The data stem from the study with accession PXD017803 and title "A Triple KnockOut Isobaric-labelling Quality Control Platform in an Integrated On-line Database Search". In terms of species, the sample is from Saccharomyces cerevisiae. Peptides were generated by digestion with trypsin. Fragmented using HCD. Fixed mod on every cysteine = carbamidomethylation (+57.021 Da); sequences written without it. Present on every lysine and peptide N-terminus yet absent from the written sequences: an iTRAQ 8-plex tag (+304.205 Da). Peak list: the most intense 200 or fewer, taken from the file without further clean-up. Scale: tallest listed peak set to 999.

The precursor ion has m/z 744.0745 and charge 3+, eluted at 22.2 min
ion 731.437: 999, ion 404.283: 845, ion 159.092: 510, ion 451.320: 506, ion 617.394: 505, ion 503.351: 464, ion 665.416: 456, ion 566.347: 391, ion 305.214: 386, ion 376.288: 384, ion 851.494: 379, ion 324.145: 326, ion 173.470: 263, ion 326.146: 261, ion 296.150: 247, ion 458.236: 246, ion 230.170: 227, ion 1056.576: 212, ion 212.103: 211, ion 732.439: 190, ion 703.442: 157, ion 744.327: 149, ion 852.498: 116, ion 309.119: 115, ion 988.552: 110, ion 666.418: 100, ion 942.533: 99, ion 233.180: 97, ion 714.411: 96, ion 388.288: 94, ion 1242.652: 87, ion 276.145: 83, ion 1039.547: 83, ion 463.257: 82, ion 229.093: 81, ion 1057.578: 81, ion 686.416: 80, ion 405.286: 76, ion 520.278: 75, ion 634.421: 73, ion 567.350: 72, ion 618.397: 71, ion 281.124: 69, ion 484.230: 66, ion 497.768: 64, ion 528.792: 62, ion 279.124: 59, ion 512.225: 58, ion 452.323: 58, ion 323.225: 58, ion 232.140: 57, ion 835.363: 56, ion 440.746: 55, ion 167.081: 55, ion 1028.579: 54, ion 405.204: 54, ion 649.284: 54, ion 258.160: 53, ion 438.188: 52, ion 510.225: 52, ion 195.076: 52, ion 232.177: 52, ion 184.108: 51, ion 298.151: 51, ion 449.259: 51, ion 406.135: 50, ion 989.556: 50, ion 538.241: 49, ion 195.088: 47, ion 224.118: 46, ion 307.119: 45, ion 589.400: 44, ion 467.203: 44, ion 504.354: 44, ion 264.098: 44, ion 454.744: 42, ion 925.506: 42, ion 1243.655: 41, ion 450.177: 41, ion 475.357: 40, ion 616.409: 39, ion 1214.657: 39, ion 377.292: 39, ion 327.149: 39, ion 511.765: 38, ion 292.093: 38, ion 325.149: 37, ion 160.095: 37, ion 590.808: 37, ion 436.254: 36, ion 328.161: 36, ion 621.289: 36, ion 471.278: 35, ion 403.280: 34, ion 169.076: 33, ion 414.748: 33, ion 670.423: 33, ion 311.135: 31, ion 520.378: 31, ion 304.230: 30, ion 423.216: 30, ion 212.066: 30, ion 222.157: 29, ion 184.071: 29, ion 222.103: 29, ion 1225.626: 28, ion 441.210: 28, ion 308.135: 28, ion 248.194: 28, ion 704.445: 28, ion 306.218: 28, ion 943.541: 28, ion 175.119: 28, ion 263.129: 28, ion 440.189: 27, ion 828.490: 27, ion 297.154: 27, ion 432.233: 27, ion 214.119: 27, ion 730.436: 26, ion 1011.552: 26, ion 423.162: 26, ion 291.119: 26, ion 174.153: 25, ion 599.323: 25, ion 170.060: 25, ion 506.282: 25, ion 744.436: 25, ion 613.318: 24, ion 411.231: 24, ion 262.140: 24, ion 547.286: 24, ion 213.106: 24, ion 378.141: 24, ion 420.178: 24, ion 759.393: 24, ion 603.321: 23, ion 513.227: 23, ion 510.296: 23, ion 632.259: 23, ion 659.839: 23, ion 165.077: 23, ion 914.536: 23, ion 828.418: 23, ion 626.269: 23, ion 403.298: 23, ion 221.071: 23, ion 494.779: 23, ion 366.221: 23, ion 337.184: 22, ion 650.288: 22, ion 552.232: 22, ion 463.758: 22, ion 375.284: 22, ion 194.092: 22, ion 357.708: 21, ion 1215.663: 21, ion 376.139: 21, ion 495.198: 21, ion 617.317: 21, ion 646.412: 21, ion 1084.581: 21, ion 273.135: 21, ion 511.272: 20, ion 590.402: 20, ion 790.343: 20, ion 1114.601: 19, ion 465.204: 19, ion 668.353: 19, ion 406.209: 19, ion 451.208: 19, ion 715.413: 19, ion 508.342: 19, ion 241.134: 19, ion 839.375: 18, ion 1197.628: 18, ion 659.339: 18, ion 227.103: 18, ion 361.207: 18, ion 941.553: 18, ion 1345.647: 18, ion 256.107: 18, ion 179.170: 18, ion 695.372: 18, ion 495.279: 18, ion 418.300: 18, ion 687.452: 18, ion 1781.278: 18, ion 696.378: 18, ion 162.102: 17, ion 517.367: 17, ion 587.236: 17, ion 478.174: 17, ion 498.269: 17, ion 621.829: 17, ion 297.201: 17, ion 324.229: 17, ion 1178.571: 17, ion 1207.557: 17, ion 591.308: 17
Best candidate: VVNNPNNWHWVDK
Est. probability: 0.99
PTMs: only the fixed ones
Formula: C88[13C]14H152N28[15N]2O26
Monoisotopic mass: 2229.1904 Da
Mass error: +5.0 ppm
Backbone bonds with an ion: 12 of 12
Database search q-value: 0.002
From protein: Hsp90 co-chaperone AHA1 (AHA1, Q12449)
Position in protein: 2-14
Species: Saccharomyces cerevisiae
Neutral mass: 2229.202 Da
Order taken from the database: none
Peak annotations: 451.320 y1, 566.347 y2, 665.416 y3, 851.494 y4, 988.552 y5, 494.779 y5²⁺, 404.283 b1, 503.351 b2, 617.394 b3, 731.437 b4, 828.490 b5, 942.533 b6, 1056.576 b7, 1242.652 b8, 714.411 b4-NH3, 925.506 b6-NH3, 1039.547 b7-NH3, 1225.626 b8-NH3, 376.288 a1, 475.357 a2, 589.400 a3, 703.442 a4, 914.536 a6, 1028.579 a7, 1214.657 a8, 184.108 int NP-CO, 212.103 int NP, 214.119 int VN, 229.093 int NN, 296.150 int WH-CO, 324.145 int WH, 326.146 int NNP, 328.161 int VNN, 423.216 int HWV, 438.188 int NWH, 440.189 int NNPN, 510.225 int WHW, 512.225 int PNNW, 538.241 int HWVD, 552.232 int NNWH, 649.284 int PNNWH, 835.363 int PNNWHW, 159.092 W immonium, 305.214 cleaved tag, 160.095 W immonium iso1, 213.106 int NP iso1, 297.154 int WH-CO iso1, 306.218 cleaved tag iso1, 325.149 int WH iso1, 327.149 int NNP iso1, 377.292 a1 iso1, 405.286 b1 iso1, 452.323 y1 iso1, 495.279 y5²⁺ iso1, 504.354 b2 iso1, 513.227 int PNNW iso1, 567.350 y2 iso1, 590.402 a3 iso1, 618.397 b3 iso1, 650.288 int PNNWH iso1, 666.418 y3 iso1, 704.445 a4 iso1, 715.413 b4-NH3 iso1, 732.439 b4 iso1, 852.498 y4 iso1, 943.541 b6 iso1, 989.556 y5 iso1, 1057.578 b7 iso1, 1215.663 a8 iso1, 1243.655 b8 iso1